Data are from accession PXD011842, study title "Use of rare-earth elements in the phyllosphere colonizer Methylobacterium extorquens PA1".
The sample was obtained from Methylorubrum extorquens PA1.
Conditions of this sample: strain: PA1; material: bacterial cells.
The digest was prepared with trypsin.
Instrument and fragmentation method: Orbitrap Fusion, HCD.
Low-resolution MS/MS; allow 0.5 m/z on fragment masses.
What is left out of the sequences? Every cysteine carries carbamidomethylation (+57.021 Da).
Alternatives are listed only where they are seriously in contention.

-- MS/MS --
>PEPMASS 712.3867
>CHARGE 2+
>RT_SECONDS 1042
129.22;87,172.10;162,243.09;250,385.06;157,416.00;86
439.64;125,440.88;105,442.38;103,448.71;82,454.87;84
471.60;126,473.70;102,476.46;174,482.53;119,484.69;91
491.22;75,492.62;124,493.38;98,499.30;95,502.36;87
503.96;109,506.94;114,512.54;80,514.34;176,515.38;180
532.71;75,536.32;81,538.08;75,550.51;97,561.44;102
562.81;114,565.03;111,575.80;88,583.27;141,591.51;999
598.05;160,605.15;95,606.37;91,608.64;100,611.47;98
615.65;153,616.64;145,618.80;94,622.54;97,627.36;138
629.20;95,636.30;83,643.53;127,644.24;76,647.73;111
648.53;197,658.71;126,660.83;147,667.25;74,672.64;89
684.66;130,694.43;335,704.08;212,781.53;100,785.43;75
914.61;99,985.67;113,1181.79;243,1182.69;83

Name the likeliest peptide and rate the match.
NGAPVAEAAKPAATR
Probability: 99%

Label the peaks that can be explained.
591.51 [y12(2+)], 243.09 [b3], 1181.79 [y12], 515.38 [y5], 172.10 [b2], 643.53 [y6], 985.67 [y10], 781.53 [b9], 914.61 [y9], 1182.69 [y12+i], 785.43 [y8]

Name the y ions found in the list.
y5, y6, y8, y9, y10 and y12.